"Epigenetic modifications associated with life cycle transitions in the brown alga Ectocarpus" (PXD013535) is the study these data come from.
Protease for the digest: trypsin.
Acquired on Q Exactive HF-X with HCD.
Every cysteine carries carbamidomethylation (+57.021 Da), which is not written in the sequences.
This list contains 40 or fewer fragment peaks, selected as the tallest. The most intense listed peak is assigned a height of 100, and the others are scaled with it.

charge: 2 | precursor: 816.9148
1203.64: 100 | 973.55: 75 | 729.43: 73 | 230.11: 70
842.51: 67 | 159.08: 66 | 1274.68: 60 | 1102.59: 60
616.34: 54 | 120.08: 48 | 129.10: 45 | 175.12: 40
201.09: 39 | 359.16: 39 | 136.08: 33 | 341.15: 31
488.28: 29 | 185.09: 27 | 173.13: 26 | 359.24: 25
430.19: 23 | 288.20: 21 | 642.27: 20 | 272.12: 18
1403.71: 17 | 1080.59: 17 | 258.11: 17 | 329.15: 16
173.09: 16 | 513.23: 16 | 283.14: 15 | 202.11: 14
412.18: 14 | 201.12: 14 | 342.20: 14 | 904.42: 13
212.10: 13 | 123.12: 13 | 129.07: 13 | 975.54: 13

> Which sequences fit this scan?
TGAEATEMLLQEALR
Confidence in the match: firm
Runners-up: none close

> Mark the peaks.
* 129.07 = int(GA)
* 159.08 = b_2
* 173.09 = int(AT)
* 175.12 = y_1
* 201.09 = int(AE)
* 212.10 = b_3-H2O
* 230.11 = b_3
* 258.11 = int(QE)
* 272.12 = int(AEA)
* 288.20 = y_2
* 329.15 = int(QEA)
* 341.15 = b_4-H2O
* 359.16 = b_4
* 359.24 = y_3
* 412.18 = b_5-H2O
* 430.19 = b_5
* 488.28 = y_4
* 513.23 = b_6-H2O
* 616.34 = y_5
* 642.27 = b_7-H2O
* 729.43 = y_6
* 842.51 = y_7
* 904.42 = b_9
* 973.55 = y_8
* 1102.59 = y_9
* 1203.64 = y_10
* 1274.68 = y_11

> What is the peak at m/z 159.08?
Ion b_2 is the peak at m/z 159.08: the first 2 residues (TG), charge 1+.

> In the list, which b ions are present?
b2, b3, b4, b5 and b9.

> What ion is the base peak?
Ion y_10 is the peak at m/z 1203.64: the last 10 residues (TEMLLQEALR), charge 1+.

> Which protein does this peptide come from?
glutamate dehydrogenase (NADP(+)) (GDH1, D8LK56), residues 87 to 101.